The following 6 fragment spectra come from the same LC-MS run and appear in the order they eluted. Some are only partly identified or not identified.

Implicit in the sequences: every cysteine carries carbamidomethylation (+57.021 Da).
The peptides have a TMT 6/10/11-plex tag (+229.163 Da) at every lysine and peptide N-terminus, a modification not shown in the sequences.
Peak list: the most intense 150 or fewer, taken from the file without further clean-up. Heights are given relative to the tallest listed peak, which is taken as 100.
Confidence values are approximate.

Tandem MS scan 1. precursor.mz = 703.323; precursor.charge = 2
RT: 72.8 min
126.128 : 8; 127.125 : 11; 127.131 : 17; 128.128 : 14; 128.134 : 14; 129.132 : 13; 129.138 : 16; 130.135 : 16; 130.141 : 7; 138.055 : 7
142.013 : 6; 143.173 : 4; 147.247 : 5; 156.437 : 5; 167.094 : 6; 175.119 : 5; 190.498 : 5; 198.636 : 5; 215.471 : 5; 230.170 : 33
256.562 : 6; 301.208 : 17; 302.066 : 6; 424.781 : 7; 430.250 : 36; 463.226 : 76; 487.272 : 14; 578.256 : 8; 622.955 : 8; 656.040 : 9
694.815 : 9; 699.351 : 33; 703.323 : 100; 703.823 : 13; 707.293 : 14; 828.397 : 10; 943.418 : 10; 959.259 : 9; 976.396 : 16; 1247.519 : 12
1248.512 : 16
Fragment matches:
y1 +R: 175.119
y4 +SSN: 463.226
y5 +D: 578.256
y6 +E: 707.293
y9 +GPD: 976.396
b1 +A: 301.208
b2 +E: 430.250
b3 +G: 487.272
b5 +PD: 699.351
b6 +E: 828.397
b7 +D: 943.418
precursor-17(2+): 694.815
precursor(2+): 703.323
intact tag: 230.170
reporter: 126.128
reporter: 127.125
reporter: 127.131
reporter: 128.128
reporter: 128.134
reporter: 129.132
reporter: 129.138
reporter: 130.135
reporter: 130.141
precursor(2+)+i: 703.823
Candidates, best first: {"AEGPDEDSSNR": "99%"}

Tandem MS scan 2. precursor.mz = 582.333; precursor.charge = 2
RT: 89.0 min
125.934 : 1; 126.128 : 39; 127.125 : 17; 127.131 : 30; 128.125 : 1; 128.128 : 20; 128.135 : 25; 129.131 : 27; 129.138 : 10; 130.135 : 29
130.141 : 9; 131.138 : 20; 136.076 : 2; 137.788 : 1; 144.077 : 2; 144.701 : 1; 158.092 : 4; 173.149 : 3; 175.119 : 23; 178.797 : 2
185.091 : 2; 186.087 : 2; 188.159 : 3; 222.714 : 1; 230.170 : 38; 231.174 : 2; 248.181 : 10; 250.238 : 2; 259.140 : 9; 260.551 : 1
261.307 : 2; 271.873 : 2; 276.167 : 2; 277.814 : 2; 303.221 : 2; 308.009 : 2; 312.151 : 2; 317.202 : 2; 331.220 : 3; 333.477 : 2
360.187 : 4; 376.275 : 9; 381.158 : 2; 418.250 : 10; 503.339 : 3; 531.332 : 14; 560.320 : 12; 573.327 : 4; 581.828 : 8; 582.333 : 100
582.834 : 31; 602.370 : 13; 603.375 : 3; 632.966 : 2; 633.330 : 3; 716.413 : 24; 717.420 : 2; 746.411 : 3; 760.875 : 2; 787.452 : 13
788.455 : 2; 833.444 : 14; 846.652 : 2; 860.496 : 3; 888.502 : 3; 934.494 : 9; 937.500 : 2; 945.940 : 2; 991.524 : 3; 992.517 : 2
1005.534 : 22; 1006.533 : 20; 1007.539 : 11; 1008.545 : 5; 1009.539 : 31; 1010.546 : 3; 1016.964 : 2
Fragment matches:
y1 +R: 175.119
y2 +T: 276.167
y6: 633.330
y7 +I: 746.411
y8 +S: 833.444
b1 +T: 331.220
b2 +S: 418.250
b3 +I: 531.332
b4 +A: 602.370
b5 +N: 716.413
b6 +A: 787.452
b7 +T: 888.502
y1-17: 158.092
y2-17: 259.140
y3-17: 360.187
a1: 303.221
a3: 503.339
precursor-18(2+): 573.327
precursor(2+): 582.333
int AN: 186.087
intact tag: 230.170
reporter: 126.128
reporter: 127.125
reporter: 127.131
reporter: 128.125
reporter: 128.128
reporter: 128.135
reporter: 129.131
reporter: 129.138
reporter: 130.135
reporter: 130.141
reporter: 131.138
intact tag+i: 231.174
precursor(2+)+i: 582.834
b4+i: 603.375
b5+i: 717.420
b6+i: 788.455
Candidates, best first: {"TSIANATTR": "99%"}

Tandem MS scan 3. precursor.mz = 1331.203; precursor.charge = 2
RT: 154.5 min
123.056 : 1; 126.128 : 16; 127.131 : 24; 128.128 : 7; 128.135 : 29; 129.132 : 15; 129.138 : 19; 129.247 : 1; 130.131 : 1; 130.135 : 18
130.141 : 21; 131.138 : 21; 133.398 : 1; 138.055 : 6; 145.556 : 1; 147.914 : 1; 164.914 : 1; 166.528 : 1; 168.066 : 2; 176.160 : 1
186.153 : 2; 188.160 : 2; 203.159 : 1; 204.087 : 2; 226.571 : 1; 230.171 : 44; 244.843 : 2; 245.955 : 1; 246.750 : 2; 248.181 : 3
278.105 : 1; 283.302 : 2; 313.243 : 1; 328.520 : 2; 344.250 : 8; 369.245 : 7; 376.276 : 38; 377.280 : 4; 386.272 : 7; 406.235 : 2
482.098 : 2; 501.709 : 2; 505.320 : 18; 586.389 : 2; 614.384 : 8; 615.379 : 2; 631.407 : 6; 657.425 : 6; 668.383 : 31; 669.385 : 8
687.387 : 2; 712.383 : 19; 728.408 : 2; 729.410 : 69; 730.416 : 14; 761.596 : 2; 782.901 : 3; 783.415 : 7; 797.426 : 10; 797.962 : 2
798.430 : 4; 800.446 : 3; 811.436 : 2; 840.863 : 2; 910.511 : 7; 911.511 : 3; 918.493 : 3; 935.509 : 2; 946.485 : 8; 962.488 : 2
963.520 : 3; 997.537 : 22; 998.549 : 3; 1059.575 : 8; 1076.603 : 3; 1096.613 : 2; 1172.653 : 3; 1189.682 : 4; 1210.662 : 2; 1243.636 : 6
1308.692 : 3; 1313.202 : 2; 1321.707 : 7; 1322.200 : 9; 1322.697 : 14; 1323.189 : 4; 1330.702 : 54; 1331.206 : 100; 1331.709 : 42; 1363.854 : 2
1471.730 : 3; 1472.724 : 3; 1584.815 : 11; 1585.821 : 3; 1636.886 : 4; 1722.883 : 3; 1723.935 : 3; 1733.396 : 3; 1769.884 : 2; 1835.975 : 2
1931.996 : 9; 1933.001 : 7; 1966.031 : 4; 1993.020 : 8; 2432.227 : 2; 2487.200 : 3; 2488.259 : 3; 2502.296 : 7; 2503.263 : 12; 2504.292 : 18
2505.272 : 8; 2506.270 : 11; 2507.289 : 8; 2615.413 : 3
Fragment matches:
y1 +K: 376.276
y2 +E: 505.320
y3 +Y: 668.383
y4 +E: 797.426
y5 +L: 910.511
y6 +S: 997.537
y7 +V: 1096.613
y8 +N: 1210.662
y10 +TC: 1471.730
y11 +L: 1584.815
y14 +AYI: 1931.996
b1 +R: 386.272
b3 +VE: 614.384
b4 +D: 729.410
b5 +A: 800.446
b6 +Y: 963.520
b7 +I: 1076.603
b8 +L: 1189.682
b11(2+) +TCN: 782.901
b15: 1993.020
b4-17: 712.383
b5-17: 783.415
b6-17: 946.485
b7-17: 1059.575
b8-17: 1172.653
a3: 586.389
precursor-18(2+): 1321.707
precursor(2+): 1330.702
intact tag: 230.171
reporter: 126.128
reporter: 127.131
reporter: 128.128
reporter: 128.135
reporter: 129.132
reporter: 129.138
reporter: 130.131
reporter: 130.135
reporter: 130.141
reporter: 131.138
y1+i: 377.280
y3+i: 669.385
b4+i: 730.416
y4+i: 798.430
y5+i: 911.511
y6+i: 998.549
precursor-18(2+)+i: 1322.200
precursor-18(2+)+2i: 1322.697
precursor-18(2+)+3i: 1323.189
precursor(2+)+i: 1331.206
precursor(2+)+2i: 1331.709
y10+i: 1472.724
y11+i: 1585.821
y14+i: 1933.001
Candidates, best first: {"RVEDAYILTCNVSLEYEK with an M+1 precursor": "99%"}

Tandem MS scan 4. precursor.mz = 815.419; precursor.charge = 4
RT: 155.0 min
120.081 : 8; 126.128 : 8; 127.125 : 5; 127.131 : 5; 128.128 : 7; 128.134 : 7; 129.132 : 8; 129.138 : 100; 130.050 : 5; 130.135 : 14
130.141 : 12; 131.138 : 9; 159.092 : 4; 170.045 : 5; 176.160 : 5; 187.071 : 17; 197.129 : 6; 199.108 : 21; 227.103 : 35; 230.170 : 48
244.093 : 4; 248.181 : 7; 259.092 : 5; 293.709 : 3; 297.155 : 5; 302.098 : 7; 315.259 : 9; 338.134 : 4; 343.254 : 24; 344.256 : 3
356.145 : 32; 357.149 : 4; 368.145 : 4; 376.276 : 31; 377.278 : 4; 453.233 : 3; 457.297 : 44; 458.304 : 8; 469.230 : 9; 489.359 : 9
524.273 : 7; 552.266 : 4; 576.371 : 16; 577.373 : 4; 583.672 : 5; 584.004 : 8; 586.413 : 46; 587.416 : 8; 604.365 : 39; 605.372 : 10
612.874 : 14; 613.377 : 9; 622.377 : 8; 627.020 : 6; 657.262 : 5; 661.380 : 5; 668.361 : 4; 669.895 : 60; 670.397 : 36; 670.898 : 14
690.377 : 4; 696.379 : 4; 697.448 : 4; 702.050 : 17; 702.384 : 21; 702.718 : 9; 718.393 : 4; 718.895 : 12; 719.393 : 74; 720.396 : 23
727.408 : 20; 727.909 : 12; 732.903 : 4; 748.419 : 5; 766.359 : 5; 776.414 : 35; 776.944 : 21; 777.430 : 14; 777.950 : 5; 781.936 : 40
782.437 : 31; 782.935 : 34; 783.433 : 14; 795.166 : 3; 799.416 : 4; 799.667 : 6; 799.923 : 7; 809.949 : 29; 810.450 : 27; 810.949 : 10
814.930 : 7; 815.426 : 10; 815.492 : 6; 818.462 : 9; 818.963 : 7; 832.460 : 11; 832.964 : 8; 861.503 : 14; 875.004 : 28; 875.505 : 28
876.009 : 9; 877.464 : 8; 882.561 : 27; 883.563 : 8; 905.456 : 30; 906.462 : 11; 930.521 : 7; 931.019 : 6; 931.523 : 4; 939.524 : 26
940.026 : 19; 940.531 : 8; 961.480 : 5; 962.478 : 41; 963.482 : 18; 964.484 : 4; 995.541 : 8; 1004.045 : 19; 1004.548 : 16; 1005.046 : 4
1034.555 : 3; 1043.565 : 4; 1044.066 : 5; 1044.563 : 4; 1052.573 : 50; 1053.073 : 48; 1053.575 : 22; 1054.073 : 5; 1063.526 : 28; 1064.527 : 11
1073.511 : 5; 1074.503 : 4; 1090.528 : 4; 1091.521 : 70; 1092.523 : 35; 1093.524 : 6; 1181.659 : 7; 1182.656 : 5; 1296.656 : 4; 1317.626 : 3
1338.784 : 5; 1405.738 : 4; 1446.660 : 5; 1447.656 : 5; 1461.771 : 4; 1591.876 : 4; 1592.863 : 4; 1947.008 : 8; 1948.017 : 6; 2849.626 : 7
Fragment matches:
y1 +K: 376.276
y2 +L: 489.359
y3 +P: 586.413
y3(2+): 293.709
y6 +PAQ: 882.561
y8(2+) +WR: 612.874
y9 +N: 1338.784
y9(2+): 669.895
y10(2+) +D: 727.408
y11(2+) +V: 776.944
b1 +L: 343.254
b2 +N: 457.297
b3 +F: 604.365
b4 +N[Deamidated]: 719.393
b5 +G: 776.414
b6 +E: 905.456
b7 +G: 962.478
b8 +E: 1091.521
b10 +PE: 1317.626
b11 +E: 1446.660
y4-17: 697.448
y9-17(2+): 661.380
y10-17(2+): 718.895
b8-18: 1073.511
a1: 315.259
a3: 576.371
a5: 748.419
a6: 877.464
a8: 1063.526
precursor-64(4+): 799.416
int GE: 187.071
int EP-28: 199.108
int EP: 227.103
int GEG: 244.093
int EE: 259.092
int PAQ: 297.155
int N[Deamidated]GE: 302.098
int EPE-18: 338.134
int EPE: 356.145
int PEEL: 469.230
Imm-F: 120.081
Imm-W: 159.092
intact tag: 230.170
reporter: 126.128
reporter: 127.125
reporter: 127.131
reporter: 128.128
reporter: 128.134
reporter: 129.132
reporter: 129.138
reporter: 130.135
reporter: 130.141
reporter: 131.138
b1+i: 344.256
int EPE+i: 357.149
y1+i: 377.278
b2+i: 458.304
a3+i: 577.373
y3+i: 587.416
b3+i: 605.372
y8(2+)+i: 613.377
y9(2+)+i: 670.397
y9(2+)+2i: 670.898
b4+i: 720.396
y10(2+)+i: 727.909
precursor-64(4+)+i: 799.667
precursor-64(4+)+2i: 799.923
y6+i: 883.563
b6+i: 906.462
b7+i: 963.482
b7+2i: 964.484
a8+i: 1064.527
b8+i: 1092.523
b8+2i: 1093.524
b11+i: 1447.656
Candidates, best first: {"LNFN[Deamidated]GEGEPEELM[Oxidation]VDNWRPAQPLK": "98%"}

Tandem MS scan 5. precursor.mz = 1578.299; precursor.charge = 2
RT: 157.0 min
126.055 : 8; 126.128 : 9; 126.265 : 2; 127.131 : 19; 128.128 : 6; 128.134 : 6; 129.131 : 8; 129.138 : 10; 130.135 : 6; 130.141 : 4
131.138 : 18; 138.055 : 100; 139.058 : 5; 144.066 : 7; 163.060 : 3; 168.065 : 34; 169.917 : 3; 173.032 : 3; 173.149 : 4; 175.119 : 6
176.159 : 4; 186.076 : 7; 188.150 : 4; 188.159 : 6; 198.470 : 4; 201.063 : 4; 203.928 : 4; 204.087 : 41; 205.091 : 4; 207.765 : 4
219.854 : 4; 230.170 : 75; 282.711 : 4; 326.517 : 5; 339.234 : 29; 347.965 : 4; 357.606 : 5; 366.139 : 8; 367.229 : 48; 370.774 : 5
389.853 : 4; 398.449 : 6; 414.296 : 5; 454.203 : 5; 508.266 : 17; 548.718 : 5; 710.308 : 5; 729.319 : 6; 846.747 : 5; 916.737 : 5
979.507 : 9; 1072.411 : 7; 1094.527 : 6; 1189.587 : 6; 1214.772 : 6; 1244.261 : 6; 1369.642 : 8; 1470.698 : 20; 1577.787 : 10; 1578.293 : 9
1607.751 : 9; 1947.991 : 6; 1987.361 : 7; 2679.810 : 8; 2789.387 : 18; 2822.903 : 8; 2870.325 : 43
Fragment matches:
y1 +R: 175.119
y3 +WF: 508.266
y7: 979.507
y10 +FNE: 1369.642
y11 +T: 1470.698
y12 +H: 1607.751
y15 +LLN: 1947.991
b1 +H: 367.229
b8: 1094.527
a1: 339.234
intact tag: 230.170
reporter: 126.128
reporter: 127.131
reporter: 128.128
reporter: 128.134
reporter: 129.131
reporter: 129.138
reporter: 130.135
reporter: 130.141
reporter: 131.138
Candidates, best first: {"HPNGTQETILLNHTFNETQIEWFR with an M+1 precursor": "70%", "HPN[Deamidated]GTQETILLNHTFNETQIEWFR": "10%"}
The extra dalton could be deamidation or an isotope peak.

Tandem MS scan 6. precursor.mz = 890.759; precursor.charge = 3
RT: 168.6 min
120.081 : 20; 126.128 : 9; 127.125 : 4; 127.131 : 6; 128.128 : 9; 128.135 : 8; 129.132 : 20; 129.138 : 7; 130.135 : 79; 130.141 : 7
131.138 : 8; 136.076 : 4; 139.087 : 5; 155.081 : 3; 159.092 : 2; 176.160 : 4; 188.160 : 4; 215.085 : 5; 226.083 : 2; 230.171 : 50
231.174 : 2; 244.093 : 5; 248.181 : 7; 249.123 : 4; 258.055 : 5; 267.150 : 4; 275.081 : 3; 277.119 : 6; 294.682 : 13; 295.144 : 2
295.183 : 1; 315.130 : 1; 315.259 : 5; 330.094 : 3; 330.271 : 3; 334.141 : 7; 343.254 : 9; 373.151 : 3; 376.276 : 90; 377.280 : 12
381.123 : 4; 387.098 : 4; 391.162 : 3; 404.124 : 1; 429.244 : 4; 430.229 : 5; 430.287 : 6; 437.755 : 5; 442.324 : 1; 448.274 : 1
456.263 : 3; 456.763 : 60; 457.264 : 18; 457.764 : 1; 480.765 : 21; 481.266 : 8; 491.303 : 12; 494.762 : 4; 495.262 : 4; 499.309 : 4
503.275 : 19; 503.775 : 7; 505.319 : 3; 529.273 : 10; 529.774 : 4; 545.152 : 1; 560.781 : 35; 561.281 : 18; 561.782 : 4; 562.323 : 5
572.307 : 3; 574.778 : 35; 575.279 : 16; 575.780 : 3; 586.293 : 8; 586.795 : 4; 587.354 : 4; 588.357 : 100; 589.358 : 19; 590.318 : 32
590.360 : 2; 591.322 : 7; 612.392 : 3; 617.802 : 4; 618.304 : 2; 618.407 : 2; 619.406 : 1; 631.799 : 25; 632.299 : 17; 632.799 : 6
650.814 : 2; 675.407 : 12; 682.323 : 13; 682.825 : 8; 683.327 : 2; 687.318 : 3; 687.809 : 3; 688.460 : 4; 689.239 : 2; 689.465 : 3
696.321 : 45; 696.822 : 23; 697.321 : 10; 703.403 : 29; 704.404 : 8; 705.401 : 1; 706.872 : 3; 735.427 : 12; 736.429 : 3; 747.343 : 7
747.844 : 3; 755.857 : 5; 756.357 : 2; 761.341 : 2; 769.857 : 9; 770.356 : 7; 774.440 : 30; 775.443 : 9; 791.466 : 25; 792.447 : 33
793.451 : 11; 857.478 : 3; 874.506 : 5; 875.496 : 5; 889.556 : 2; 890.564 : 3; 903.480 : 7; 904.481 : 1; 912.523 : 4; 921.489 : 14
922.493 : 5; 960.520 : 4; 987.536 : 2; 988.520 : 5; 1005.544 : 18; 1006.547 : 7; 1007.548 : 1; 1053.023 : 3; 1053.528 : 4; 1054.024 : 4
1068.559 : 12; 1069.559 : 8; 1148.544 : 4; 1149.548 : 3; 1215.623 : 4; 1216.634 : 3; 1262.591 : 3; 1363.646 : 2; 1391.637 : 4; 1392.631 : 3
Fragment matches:
y1 +K: 376.276
y2 +D: 491.303
y3 +P: 588.357
y3(2+): 294.682
y4 +F: 735.427
y5 +G: 792.447
y7 +FE: 1068.559
y8 +F: 1215.623
b1 +L: 343.254
b2 +S: 430.287
b3 +C: 590.318
b4 +I: 703.403
b5 +A: 774.440
b3-18: 572.307
b6-64: 857.478
b7-64: 988.520
b8-64: 1148.544
b9-64: 1262.591
b10-64: 1391.637
a1: 315.259
a3: 562.323
a4: 675.407
int NE-18: 226.083
int NE: 244.093
int EF-28: 249.123
int FF-28: 267.150
int CN: 275.081
int EF: 277.119
int FF: 295.144
int FEG: 334.141
int NEF-18: 373.151
int NEF: 391.162
int CNE: 404.124
Imm-F: 120.081
intact tag: 230.171
reporter: 126.128
reporter: 127.125
reporter: 127.131
reporter: 128.128
reporter: 128.135
reporter: 129.132
reporter: 129.138
reporter: 130.135
reporter: 130.141
reporter: 131.138
intact tag+i: 231.174
y3(2+)+i: 295.183
y1+i: 377.280
y3+i: 589.358
y3+2i: 590.360
b3+i: 591.322
b4+i: 704.404
y4+i: 736.429
b5+i: 775.443
y5+i: 793.451
y7+i: 1069.559
b8-64+i: 1149.548
y8+i: 1216.634
b10-64+i: 1392.631
Candidates, best first: {"LSCIAM[Oxidation]MCNEFFEGFPDK": "50%", "LSCIAMM[Oxidation]CNEFFEGFPDK": "40%"}
Localization is not certain.

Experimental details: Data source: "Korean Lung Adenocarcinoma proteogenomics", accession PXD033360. Species of origin: Homo sapiens. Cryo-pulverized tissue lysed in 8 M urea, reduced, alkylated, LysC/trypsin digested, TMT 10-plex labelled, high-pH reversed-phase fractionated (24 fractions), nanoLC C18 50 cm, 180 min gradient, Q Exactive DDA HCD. Sample conditions: material: lung tissue; clinical group: never-smoker lung adenocarcinoma without EGFR or ALK alteration; extract: tryptic peptides, high-pH reversed-phase fraction, global proteome; fraction: 15. The proteins had been digested by trypsin. Precursors were fragmented using HCD; instrument: Q Exactive.